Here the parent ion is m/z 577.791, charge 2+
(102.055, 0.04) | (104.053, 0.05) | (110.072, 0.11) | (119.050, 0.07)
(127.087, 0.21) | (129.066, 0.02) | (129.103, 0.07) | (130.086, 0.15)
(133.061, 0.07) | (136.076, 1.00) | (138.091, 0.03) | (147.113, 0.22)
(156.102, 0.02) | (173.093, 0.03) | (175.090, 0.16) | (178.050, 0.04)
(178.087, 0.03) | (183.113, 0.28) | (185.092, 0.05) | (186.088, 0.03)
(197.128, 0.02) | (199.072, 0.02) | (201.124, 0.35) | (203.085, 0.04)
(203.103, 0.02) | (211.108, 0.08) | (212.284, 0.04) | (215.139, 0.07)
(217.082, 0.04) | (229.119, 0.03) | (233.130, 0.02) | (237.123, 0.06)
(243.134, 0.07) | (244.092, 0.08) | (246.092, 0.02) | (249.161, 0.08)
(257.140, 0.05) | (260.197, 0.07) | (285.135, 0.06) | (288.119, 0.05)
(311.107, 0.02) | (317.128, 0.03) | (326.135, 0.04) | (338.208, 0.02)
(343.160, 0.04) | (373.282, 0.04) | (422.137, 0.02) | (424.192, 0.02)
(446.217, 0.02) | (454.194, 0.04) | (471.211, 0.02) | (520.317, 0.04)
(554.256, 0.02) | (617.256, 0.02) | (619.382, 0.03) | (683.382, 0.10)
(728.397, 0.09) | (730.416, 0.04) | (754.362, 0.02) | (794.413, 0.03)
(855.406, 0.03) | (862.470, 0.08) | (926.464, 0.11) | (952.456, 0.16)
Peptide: EVDQYM(ox)LIK (0.99)
Modifications: oxidation on M6; Chemical formula: C51H83N11O17S; Monoisotopic mass: 1153.5689 Da; Explained intensity: 55%; From protein: Isoleucine--tRNA ligase (ileS, Q45477); Residues: 675-683; Organism: Bacillus subtilis; Observed mass: 1153.567 Da
Peaks accounted for: [(102.055, "a1"), (104.053, "imm(M)"), (129.103, "y1-18"), (130.086, "y1-17"), (136.076, "imm(Y)"), (147.113, "y1"), (201.124, "a2"), (211.108, "b2-18"), (229.119, "b2"), (244.092, "int. DQ"), (260.197, "y2"), (311.107, "int. YM(ox)"), (326.135, "b3-18"), (343.160, "int. VDQ"), (373.282, "y3"), (424.192, "int. YM(ox)L"), (454.194, "b4-18"), (520.317, "y4"), (617.256, "b5-18"), (619.382, "y5-64"), (683.382, "y5"), (794.413, "y6-17"), (862.470, "y7-64"), (926.464, "y7")]

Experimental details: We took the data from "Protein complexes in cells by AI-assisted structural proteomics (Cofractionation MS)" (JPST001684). The sample was obtained from Bacillus subtilis subsp. subtilis str. 168. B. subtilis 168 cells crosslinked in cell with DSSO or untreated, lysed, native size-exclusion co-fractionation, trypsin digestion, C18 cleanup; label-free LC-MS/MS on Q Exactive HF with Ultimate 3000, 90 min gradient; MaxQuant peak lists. Sample details: strain: 168. Digestion was done with trypsin.